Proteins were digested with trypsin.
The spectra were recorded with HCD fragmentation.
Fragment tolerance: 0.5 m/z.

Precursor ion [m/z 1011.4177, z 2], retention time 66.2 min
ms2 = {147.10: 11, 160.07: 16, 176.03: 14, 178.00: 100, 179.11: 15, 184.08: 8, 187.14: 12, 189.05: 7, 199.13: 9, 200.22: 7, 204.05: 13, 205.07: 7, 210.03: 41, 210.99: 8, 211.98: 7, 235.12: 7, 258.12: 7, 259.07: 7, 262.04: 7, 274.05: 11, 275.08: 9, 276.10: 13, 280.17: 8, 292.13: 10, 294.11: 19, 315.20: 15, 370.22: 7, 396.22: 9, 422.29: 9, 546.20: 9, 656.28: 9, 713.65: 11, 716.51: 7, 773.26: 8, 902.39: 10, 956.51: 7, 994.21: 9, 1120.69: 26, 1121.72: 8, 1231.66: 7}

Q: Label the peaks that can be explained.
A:
y1 147.10
y2 294.11
y4 422.29
y6 656.28
y7 713.65
y10 1120.69
b1 204.05
b6 773.26
b7 902.39
y2-H2O 276.10
y11-H2O 1231.66
b2-NH3 258.12
a1 176.03
y10 13C 1121.72

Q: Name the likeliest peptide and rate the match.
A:
1. (+43.01)-C(+57.02)AC(+57.02)SNHEPYFGYAGAFK	0.90

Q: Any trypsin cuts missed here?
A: The peptide contains none.